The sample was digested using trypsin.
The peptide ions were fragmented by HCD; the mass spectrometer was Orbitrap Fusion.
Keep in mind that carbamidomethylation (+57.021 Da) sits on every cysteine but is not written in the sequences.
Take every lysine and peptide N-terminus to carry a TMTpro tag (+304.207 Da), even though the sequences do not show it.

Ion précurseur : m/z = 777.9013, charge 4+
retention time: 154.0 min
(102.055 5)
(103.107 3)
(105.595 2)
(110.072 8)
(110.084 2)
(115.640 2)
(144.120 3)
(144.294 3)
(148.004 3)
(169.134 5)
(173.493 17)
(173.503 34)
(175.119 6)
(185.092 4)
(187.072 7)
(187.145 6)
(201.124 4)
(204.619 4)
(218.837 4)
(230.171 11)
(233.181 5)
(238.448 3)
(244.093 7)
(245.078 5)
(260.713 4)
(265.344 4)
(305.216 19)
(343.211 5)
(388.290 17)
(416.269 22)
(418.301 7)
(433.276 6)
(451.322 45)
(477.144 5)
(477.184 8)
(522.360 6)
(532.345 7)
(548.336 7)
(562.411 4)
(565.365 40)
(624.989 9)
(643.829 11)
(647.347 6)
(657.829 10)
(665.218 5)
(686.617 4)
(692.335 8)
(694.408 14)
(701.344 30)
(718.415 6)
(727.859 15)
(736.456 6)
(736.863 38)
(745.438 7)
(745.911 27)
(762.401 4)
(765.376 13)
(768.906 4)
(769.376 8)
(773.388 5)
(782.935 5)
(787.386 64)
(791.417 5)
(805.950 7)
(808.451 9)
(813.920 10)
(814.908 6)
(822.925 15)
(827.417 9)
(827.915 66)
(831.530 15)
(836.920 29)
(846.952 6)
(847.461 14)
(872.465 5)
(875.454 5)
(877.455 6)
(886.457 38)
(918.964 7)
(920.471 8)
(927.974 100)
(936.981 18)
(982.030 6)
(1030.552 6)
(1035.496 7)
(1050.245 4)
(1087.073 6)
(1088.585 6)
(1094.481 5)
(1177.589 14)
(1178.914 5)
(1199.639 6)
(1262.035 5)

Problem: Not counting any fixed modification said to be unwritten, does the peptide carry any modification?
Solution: No, none to report.

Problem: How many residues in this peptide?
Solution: The peptide has 22 residues.

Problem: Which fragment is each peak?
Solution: {"y1 +K": 451.322, "y2 +N": 565.365, "y3 +E": 694.408, "y4 +N": 808.451, "b1 +Q": 433.276, "b2 +V": 532.345, "b7": 1177.589, "b8(2+) +H": 657.829, "b9(2+) +S": 701.344, "b10(2+) +A": 736.863, "b11(2+) +T": 787.386, "b12(2+) +V": 836.920, "b13(2+) +V": 886.457, "b14(2+) +T": 936.981, "y2-17": 548.336, "y5-17": 920.471, "y6-17": 1035.496, "b9-18(2+)": 692.335, "b10-18(2+)": 727.859, "b12-18(2+)": 827.915, "b13-18(2+)": 877.455, "b14-18(2+)": 927.974, "int(AD)": 187.072, "int(TV)": 201.124, "int(EN)": 244.093, "int(DE)": 245.078, "Imm-E": 102.055, "Imm-H": 110.072, "cleaved tag": 305.216}

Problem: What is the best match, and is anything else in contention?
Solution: {"QVCQELDHSATVVTIADENENK": 0.99}

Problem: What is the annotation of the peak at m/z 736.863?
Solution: m/z 736.863: b10(2+), the first 10 residues (QVCQELDHSA), charge 2+.

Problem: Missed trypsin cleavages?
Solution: No site was missed.

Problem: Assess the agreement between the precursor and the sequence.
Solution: Computed m/z 777.8995, giving +2.3 ppm error.